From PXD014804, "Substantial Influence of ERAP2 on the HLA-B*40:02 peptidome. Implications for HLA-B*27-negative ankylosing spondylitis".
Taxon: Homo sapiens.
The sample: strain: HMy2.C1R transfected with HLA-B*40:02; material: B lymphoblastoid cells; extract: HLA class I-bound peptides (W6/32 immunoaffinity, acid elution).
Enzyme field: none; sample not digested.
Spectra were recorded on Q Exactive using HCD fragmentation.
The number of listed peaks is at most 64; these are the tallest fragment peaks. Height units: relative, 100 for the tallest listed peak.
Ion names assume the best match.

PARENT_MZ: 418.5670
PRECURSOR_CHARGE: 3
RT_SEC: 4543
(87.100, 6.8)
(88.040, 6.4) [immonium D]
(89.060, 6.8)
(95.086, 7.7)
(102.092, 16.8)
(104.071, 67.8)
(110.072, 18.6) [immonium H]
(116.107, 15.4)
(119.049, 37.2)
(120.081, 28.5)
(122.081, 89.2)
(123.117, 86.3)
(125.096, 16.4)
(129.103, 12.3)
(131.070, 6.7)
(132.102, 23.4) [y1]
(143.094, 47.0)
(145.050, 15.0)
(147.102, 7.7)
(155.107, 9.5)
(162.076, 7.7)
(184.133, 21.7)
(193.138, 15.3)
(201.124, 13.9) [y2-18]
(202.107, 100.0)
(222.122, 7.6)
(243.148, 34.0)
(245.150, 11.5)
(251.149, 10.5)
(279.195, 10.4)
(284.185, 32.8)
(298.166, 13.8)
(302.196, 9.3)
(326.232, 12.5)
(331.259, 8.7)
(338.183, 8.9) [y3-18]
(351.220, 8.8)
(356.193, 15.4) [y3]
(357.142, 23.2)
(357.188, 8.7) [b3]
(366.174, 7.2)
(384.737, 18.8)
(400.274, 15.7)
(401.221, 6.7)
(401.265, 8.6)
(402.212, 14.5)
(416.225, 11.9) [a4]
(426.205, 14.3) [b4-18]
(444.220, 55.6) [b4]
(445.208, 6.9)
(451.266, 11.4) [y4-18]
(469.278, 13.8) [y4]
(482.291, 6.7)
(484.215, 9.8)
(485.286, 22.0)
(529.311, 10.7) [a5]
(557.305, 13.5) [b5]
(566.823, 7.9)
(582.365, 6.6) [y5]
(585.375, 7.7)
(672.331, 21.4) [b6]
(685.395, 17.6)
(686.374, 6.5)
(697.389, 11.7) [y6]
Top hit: REASIDILHSI (near certain, 99%)
Mods: none
Backbone bonds with an ion: 7 of 10
Species: Homo sapiens
Order not shown by the fragments: R1-A3, H9-S10